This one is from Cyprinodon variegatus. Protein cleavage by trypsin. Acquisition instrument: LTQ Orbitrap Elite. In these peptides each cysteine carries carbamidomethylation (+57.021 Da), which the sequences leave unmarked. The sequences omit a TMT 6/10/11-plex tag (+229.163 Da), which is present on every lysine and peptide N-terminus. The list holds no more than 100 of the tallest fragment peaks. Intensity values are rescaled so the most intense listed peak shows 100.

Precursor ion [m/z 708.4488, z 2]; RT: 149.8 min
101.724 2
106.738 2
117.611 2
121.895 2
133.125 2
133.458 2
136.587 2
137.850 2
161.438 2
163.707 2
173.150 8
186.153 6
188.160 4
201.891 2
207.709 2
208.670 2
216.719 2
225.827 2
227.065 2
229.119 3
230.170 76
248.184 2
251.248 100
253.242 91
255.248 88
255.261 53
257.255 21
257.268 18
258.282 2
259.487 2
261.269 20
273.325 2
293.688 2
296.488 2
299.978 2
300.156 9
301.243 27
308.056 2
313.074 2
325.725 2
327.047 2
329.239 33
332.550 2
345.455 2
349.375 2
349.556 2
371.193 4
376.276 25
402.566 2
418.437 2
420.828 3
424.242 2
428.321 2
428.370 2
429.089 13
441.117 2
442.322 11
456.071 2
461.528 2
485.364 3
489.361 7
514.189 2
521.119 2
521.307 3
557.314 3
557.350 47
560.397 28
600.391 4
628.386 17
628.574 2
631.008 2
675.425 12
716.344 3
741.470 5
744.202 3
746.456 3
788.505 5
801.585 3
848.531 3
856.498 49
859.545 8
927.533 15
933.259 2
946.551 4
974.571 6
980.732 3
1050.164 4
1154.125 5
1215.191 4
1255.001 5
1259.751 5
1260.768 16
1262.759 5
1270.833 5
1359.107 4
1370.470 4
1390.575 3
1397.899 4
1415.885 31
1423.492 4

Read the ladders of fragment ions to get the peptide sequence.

Converting the precursor at m/z 708.4488 (2+) to neutral mass gives 1414.883 Da.

y series (read from the C-terminus; start 19.018, water plus a proton):
y1 376.276: +357.258 = K(+229.16)
y2 489.361: +113.085 = L/I
y3 560.397: +71.036 = A
y4 675.425: +115.028 = D
y5 788.505: +113.080 = L/I
y6 859.545: +71.040 = A
y7 974.571: +115.026 = D
End of the y ladder to MH+: 441.32 = a mass that would fit L/I + V, after taking off the terminal +229.16

b-ion ladder, read starting at the N-terminus, from a single proton (1.007):
b1 329.239: +328.232 = V with the terminal +229.16
b2 442.322: +113.083 = L/I
b3 557.350: +115.028 = D
b4 628.386: +71.036 = A
b5 741.470: +113.084 = L/I
b6 856.498: +115.028 = D
b7 927.533: +71.035 = A
Between the last b ion and the whole peptide (MH+ - H2O): 470.35 = a mass that would fit K(+229.16) + L/I

Match: VLDALDAIK, calculated mass 1414.880 Da. The mass differences alone cannot distinguish L from I.

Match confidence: very high, 99%
Explained peaks:
230.170,whole tag
300.156,int. LDA
301.243,a1
329.239,b1
371.193,int. ALDA
376.276,y1
442.322,b2
489.361,y2
557.350,b3
560.397,y3
600.391,a4
628.386,b4
675.425,y4
741.470,b5
788.505,y5
856.498,b6
859.545,y6
927.533,b7
974.571,y7
1415.885,p